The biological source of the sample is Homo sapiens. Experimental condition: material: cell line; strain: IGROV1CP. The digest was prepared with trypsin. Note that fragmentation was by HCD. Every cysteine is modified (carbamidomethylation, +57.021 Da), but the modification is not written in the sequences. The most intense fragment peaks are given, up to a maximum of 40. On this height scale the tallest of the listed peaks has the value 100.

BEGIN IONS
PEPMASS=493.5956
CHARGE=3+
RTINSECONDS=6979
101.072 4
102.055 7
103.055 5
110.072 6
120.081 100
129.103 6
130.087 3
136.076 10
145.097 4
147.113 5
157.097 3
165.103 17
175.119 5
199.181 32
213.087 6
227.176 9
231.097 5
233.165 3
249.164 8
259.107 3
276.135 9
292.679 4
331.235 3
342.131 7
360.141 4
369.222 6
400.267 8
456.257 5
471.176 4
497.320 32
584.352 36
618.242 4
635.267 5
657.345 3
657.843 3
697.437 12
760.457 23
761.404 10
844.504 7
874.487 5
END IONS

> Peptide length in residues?
Length: 12 residues.

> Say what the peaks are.
147.113	y1 +K
400.267	y3 +PR
497.320	y4 +P
249.164	y4²⁺
584.352	y5 +S
292.679	y5²⁺
697.437	y6 +L
844.504	y7 +F
276.135	b2 +FQ
635.267	b5 +ETE
129.103	y1-H2O
130.087	y1-NH3
657.345	y11-H2O²⁺
657.843	y11-NH3²⁺
259.107	b2-NH3
618.242	b5-NH3
213.087	ET-H2O internal
231.097	ET internal
342.131	ETE-H2O internal
360.141	ETE internal
101.072	imm(Q)
102.055	imm(E)
120.081	imm(F)

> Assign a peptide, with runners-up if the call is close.
FQETEFLSPPRK (99%)

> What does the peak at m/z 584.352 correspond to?
m/z: 584.352 | Ion: y5 | Description: the last 5 residues (SPPRK), charge 1+